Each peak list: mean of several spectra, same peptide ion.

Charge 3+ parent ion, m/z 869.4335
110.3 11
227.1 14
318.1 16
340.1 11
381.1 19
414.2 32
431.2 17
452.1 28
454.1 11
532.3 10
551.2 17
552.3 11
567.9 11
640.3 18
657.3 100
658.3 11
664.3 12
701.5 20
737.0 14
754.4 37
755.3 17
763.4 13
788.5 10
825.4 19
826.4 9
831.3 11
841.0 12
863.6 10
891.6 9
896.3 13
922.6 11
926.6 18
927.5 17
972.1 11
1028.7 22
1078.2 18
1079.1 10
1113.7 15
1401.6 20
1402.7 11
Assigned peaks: y4 414.2; y7 657.3; y8 754.4; y9 825.4; y10 896.3; y15 1401.6; y15 2+ 701.5; y16 2+ 737.0; y18 2+ 841.0; y19 2+ 922.6; y20 2+ 972.1; y21 2+ 1028.7; y22 2+ 1078.2; y23 2+ 1113.7; y24 3+ 788.5; y26 3+ 831.3; b4 381.1; b5 452.1; b6 551.2; b7 664.3; b8 763.4; b10 2+ 532.3; b11 2+ 567.9; b18 2+ 891.6; y7-NH3 640.3; b5 2+ or b3-NH3 227.1; precursor-H2O 3+ 863.6; y7 isotope 658.3; y8 isotope 755.3; y9 isotope 826.4; y15 isotope 1402.7
Proposed peptides:
#1 DGAHAVLVYHAAPSPSHAAPGADAPAR: 0.99
Chemical formula: C114H172N36O35 | Theoretical neutral mass: 2605.2786 Da | Matched intensity: 83%

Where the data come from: The specimen is from Zea mays. MS2 fragmentation method: HCD. The fragment scans are low resolution (about ±0.5 m/z).